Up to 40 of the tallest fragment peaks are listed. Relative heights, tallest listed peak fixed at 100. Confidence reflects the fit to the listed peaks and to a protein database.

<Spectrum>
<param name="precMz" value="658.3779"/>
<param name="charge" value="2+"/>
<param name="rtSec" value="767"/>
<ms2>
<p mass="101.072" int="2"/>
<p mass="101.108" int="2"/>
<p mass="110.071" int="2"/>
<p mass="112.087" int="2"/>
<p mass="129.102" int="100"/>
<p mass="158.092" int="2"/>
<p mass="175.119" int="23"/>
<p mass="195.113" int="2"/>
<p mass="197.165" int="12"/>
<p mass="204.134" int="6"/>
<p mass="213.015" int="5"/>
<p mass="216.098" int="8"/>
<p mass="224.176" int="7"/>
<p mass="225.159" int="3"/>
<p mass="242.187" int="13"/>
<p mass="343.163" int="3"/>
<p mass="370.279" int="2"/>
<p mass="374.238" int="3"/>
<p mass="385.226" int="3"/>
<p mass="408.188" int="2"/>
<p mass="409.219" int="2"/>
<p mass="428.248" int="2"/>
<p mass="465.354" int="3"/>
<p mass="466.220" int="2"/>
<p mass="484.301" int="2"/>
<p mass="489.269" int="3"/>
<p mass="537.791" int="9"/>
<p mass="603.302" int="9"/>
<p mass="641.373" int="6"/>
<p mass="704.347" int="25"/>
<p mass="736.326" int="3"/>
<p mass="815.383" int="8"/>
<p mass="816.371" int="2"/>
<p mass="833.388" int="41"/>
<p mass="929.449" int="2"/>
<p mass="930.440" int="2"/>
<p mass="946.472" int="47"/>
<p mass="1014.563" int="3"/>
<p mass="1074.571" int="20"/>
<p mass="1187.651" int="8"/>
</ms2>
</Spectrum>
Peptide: KLKLETGHYAR
Probability: 99%
Close rivals: none in contention
Formula: C59H98N18O16; Calculated mass: 1314.7408 Da; Order taken from the database: G7-H8, Y9-A10
Peak annotations: a1 = 101.108 | H immonium = 110.071 | R-NH3 immonium = 112.087 | y1-NH3 = 158.092 | y1 = 175.119 | b2-H2O = 224.176 | b2-NH3 = 225.159 | b2 = 242.187 | b3 = 370.279 | y7-H2O++ = 408.188 | y3 = 409.219 | b4-H2O = 465.354 | y9++ = 537.791 | y5 = 603.302 | y6 = 704.347 | y7-H2O = 815.383 | y7-NH3 = 816.371 | y7 = 833.388 | y8-NH3 = 929.449 | y8 = 946.472 | y9 = 1074.571 | y10 = 1187.651

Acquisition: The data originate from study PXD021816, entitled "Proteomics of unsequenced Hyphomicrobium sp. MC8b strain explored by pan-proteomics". The sample originates from Hyphomicrobium sp. MC8b. Recorded for this sample: strain: MC8b; material: cells; medium: mineral minimal medium; time: exponential phase; genome: PRJEB40967. The protease here was trypsin. Instrument for these spectra: Q Exactive HF.